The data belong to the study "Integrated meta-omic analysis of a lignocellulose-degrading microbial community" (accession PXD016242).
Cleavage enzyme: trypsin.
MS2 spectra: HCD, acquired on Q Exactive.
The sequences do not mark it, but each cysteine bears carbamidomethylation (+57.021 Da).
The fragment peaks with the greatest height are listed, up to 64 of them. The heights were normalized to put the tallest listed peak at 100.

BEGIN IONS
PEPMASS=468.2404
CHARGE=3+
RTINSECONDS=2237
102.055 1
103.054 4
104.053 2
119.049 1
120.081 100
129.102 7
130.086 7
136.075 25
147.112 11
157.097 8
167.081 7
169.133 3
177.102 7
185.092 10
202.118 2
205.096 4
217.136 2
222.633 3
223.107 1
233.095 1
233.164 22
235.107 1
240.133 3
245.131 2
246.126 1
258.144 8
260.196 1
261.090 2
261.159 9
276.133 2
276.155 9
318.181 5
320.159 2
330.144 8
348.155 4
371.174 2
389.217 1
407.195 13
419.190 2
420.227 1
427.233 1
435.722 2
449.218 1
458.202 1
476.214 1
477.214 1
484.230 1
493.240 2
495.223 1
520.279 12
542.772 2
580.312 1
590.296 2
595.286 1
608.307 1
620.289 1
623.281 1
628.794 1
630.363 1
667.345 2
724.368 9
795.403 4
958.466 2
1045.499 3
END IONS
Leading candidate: FLPSYAGFLMEK (prob. 0.99)
Mods: none
Mass error: -0.6 ppm
Explained intensity: 89%
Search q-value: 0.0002
Protein: Phosphoglycerate kinase (pgk, B5Y8I0)
Protein positions: 163-174
Species: Coprothermobacter proteolyticus
Observed mass: 1401.699 Da
Residues the ladder does not order: F1-L2
Peaks accounted for:
m/z 120.081: F immonium
m/z 136.075: Y immonium
m/z 233.164: a2
m/z 407.195: y3
m/z 520.279: y4
m/z 147.112: y1
m/z 185.092: internal-PS
m/z 276.155: y2
m/z 724.368: y6
m/z 261.159: b2
m/z 258.144: y2-18
m/z 157.097: internal-PS-28
m/z 330.144: internal-PSY-18
m/z 177.102: internal-GF-28
m/z 130.086: y1-17
m/z 129.102: y1-18
m/z 167.081: internal-PS-18
m/z 318.181: internal-GFL
m/z 205.096: internal-GF
m/z 348.155: internal-PSY
m/z 795.403: y7
m/z 1045.499: y9
m/z 217.136: internal-LM-28
m/z 104.053: M immonium
m/z 261.090: internal-ME
m/z 245.131: internal-LM
m/z 276.133: internal-AGF
m/z 958.466: y8
m/z 667.345: y5
m/z 419.190: internal-PSYA
m/z 590.296: b5-18
m/z 389.217: internal-AGFL
m/z 427.233: b4-18
m/z 233.095: internal-ME-28
m/z 580.312: a5
m/z 623.281: internal-PSYAGF
m/z 449.218: internal-GFLM
m/z 102.055: E immonium
m/z 608.307: b5
m/z 476.214: internal-PSYAG
m/z 235.107: internal-YA